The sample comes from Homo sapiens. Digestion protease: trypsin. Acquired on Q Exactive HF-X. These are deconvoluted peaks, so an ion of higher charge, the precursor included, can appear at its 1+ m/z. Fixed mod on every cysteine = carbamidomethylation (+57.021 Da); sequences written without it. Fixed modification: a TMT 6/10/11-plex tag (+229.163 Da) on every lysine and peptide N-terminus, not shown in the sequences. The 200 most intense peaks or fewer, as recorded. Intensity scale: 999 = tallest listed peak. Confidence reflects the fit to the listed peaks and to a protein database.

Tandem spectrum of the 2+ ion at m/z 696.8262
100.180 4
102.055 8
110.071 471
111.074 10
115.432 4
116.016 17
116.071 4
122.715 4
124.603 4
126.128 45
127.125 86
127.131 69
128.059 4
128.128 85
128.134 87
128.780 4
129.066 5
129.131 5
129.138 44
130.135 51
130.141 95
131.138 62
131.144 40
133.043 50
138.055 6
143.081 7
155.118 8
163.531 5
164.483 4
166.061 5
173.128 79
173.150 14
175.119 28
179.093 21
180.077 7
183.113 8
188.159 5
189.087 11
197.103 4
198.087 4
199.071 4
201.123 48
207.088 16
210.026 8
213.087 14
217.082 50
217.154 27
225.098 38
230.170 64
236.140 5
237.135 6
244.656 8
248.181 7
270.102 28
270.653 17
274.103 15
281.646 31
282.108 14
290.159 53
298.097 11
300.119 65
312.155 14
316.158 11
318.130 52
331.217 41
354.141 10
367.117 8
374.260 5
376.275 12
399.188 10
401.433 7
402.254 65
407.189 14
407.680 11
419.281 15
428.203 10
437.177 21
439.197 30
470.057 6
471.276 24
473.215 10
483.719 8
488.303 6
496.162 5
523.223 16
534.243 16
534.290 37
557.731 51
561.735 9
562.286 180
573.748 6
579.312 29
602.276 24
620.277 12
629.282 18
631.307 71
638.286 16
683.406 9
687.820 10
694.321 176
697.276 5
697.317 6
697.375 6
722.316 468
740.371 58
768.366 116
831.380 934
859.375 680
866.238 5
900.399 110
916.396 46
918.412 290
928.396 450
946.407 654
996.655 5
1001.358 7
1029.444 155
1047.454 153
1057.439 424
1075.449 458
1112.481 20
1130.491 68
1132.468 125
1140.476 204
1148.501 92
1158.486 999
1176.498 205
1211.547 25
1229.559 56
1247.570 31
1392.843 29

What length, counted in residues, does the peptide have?
10 residues long.

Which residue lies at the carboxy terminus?
Valine, V.

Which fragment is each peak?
[(217.154, "y2"), (331.217, "b1"), (402.254, "b2"), (562.286, "b3"), (722.316, "b4"), (859.375, "b5"), (946.407, "b6"), (1075.449, "b7"), (1176.498, "b8"), (638.286, "b9 2+"), (928.396, "b6-H2O"), (1057.439, "b7-H2O"), (1158.486, "b8-H2O"), (629.282, "b9-H2O 2+"), (374.260, "a2"), (534.290, "a3"), (694.321, "a4"), (831.380, "a5"), (918.412, "a6"), (1047.454, "a7"), (1148.501, "a8"), (687.820, "p-H2O 2+"), (173.128, "internal-TV-CO"), (183.113, "internal-TV-H2O"), (189.087, "internal-SE-CO"), (197.103, "internal-HS-CO"), (199.071, "internal-SE-H2O"), (201.123, "internal-TV"), (207.088, "internal-HS-H2O"), (217.082, "internal-SE"), (225.098, "internal-HS"), (270.102, "internal-CH-CO"), (298.097, "internal-CH"), (300.119, "internal-SET-H2O"), (318.130, "internal-SET"), (354.141, "internal-HSE"), (102.055, "immonium E"), (110.071, "immonium H"), (133.043, "immonium C(cam)"), (230.170, "whole tag"), (126.128, "tag reporter"), (127.125, "tag reporter"), (127.131, "tag reporter"), (128.128, "tag reporter"), (128.134, "tag reporter"), (129.131, "tag reporter"), (129.138, "tag reporter"), (130.135, "tag reporter"), (130.141, "tag reporter"), (131.138, "tag reporter"), (131.144, "tag reporter"), (111.074, "immonium H iso1")]

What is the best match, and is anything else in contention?
TACCHSETVV, secure

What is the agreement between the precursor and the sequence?
From the calculated m/z, 696.8261, an error of +0.2 ppm follows.

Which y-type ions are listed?
y2.

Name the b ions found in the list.
b1, b2, b3, b4, b5, b6, b7, b8 and b9.